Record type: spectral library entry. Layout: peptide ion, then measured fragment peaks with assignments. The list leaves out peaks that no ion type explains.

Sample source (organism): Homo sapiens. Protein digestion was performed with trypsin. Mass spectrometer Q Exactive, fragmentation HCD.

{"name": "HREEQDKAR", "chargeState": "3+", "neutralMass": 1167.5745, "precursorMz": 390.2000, "m_z": [147.588,175.120,179.116,187.630,212.110,244.130,245.143,246.157,276.631,277.143,294.168,300.167,300.660,332.147,340.660,374.252,384.197,384.525,398.174,423.210,429.210,462.222,472.256,489.280,497.741,507.754,516.266,524.263,535.229,552.254,600.313,617.339,680.312,795.340], "rel_int": [13.3,27.2,8.1,6.8,7.2,2.9,4.6,45.6,32.7,4.2,4.4,4.2,12.4,3.0,22.1,41.0,24.9,100.0,33.6,4.3,2.7,10.4,3.3,36.6,10.0,13.3,26.1,3.0,4.0,17.3,8.6,11.2,2.9,11.7], "ion": ["b2(2+)","y1","y3-NH3(2+)","y3(2+)","b3(2+)","int(DK)","y4(2+)","y2","b4(2+)","b2-NH3","b2","y5-H2O(2+)","y5-NH3(2+)","b5-NH3(2+)","b5(2+)","y3","precursor-H2O(3+)","precursor-NH3(3+)","b6(2+)","b3","y7-H2O(2+)","b7(2+)","y4-NH3","y4","b8(2+)","y8-NH3(2+)","y8(2+)","a4","b4-NH3","b4","y5-NH3","y5","b5","b6"]}
Confidence: 99%

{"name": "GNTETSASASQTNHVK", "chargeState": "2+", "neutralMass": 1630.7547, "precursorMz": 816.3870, "m_z": [129.103,130.087,147.113,172.072,198.088,203.103,213.088,216.098,231.098,245.125,246.182,255.110,273.120,314.136,332.146,374.169,383.241,384.152,385.136,402.163,475.216,485.201,486.185,497.283,503.211,565.283,572.232,581.303,598.332,615.809,643.271,644.256,661.280,671.328,680.326,680.831,721.849,726.392,730.298,730.856,796.396,801.342,802.331,807.384,807.879,813.423,884.461,954.471,971.493,1042.531,1111.556,1112.546,1129.562,1212.598,1213.588,1230.611,1341.637,1359.655,1386.600,1387.592,1460.699,1485.668], "rel_int": [7.5,3.6,14.6,30.6,3.0,2.8,13.0,2.9,19.6,3.7,10.9,30.2,39.0,7.0,9.2,7.1,16.0,29.1,3.2,9.8,2.8,16.9,7.4,13.1,13.0,2.4,10.6,2.3,18.6,15.2,10.3,13.6,3.3,5.6,2.3,3.0,12.8,10.4,3.0,19.2,6.2,2.4,2.8,20.1,24.5,49.5,40.2,3.3,100.0,56.2,7.0,12.0,70.8,3.1,10.5,75.2,3.1,15.8,3.5,3.9,2.7,2.4], "ion": ["y1-H2O","y1-NH3","y1","b2","int(NT-H2O)","int(TE-CO)","int(TE-H2O)","int(NT)","int(TE)","a3","y2","b3-H2O","b3","int(TET-H2O)","int(TET)","a4","y3","b4-H2O","b4-NH3","b4","a5","b5-H2O","b5-NH3","y4","b5","y11(2+)","b6-H2O","y5-NH3","y5","y12(2+)","b7-H2O","b7-NH3","b7","y13-H2O(2+)","y13(2+)","y13(2+) 13C","y14-H2O(2+)","y6","b8-H2O","y14(2+)","y7-NH3","b9-H2O","b9-NH3","precursor-H2O(2+)","precursor-NH3(2+)","y7","y8","y9-NH3","y9","y10","y11-H2O","y11-NH3","y11","y12-H2O","y12-NH3","y12","y13-H2O","y13","b14","b14 13C","y14","b15"]}
Confidence: 99%

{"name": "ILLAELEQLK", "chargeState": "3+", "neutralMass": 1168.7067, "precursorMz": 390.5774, "m_z": [129.103,130.087,147.113,199.181,227.176,242.187,260.198,298.214,314.172,315.695,340.261,353.183,370.246,371.194,371.230,383.303,388.257,411.298,427.257,499.289,512.348,517.300,522.328,540.341,630.384,741.418,759.427,830.465], "rel_int": [25.8,21.9,42.2,58.8,100.0,3.2,35.2,22.0,35.4,2.9,55.5,4.4,24.5,14.1,31.3,7.0,19.7,24.3,31.8,49.3,9.6,76.5,2.8,13.0,34.0,9.5,3.8,10.2], "ion": ["y1-H2O","y1-NH3","y1","a2","b2","y2-H2O","y2","int(LLA)","int(LAE)","y5(2+)","b3","int(LEQ-H2O)","y3-H2O","int(LEQ)","y3-NH3","a4","y3","b4","int(LLAE)","y4-H2O","a5","y4","b5-H2O","b5","y5","y6-H2O","y6","y7"]}
Confidence: 99%